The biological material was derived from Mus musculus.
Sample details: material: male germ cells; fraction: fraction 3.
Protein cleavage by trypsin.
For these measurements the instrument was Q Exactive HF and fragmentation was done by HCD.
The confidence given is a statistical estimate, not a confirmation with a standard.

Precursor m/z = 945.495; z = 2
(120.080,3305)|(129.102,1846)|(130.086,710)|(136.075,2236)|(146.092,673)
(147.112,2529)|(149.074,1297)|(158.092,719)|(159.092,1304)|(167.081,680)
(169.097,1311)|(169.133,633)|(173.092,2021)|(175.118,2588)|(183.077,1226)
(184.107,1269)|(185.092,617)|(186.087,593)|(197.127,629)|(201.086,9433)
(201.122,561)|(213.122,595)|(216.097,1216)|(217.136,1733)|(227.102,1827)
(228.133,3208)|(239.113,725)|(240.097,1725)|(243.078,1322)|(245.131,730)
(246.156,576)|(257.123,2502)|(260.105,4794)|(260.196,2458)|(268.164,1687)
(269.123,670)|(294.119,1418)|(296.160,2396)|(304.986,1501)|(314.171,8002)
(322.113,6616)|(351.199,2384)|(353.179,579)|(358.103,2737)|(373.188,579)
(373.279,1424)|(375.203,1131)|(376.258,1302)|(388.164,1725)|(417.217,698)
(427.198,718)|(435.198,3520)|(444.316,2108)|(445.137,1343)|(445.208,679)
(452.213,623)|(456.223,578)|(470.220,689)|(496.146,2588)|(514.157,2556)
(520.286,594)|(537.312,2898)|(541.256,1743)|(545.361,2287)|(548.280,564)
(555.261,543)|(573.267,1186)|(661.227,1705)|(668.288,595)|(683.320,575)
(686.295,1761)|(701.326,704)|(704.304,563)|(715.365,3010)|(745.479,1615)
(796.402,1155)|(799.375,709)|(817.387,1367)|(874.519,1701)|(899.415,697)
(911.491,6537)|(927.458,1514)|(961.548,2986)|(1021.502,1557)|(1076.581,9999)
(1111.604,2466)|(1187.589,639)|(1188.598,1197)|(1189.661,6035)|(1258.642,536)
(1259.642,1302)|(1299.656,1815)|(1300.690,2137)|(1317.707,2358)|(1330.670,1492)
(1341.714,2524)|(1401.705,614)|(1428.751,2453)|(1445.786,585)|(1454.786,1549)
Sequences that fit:
1. EALMQQLN(+0.98)SESLTALLK (99%)
Calculated monoisotopic mass: 1888.9816 Da; Bonds covered: 14 of 16; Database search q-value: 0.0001; Source protein: Peroxisomal biogenesis factor 3 (Pex3, Q9QXY9); Location: 78-94; Taxon: Mus musculus; Precursor neutral mass: 1888.975 Da; Order taken from the database: E1-A2, S11-L12
Annotation: {"129.102": "y1-H2O", "130.086": "y1-NH3", "147.112": "y1", "173.092": "a2", "183.077": "b2-H2O", "201.086": "b2", "260.196": "y2", "296.160": "b3-H2O", "314.171": "b3", "373.188": "internal-LMQ", "373.279": "y3", "388.164": "internal-MQQ", "417.217": "a4", "427.198": "b4-H2O", "444.316": "y4", "445.208": "b4", "545.361": "y5", "555.261": "b5-H2O", "573.267": "b5", "683.320": "b6-H2O", "701.326": "b6", "745.479": "y7", "796.402": "b7-H2O", "874.519": "y8", "961.548": "y9", "1076.581": "y10", "1189.661": "y11", "1300.690": "y12-NH3", "1317.707": "y12", "1428.751": "y13-NH3", "1445.786": "y13"}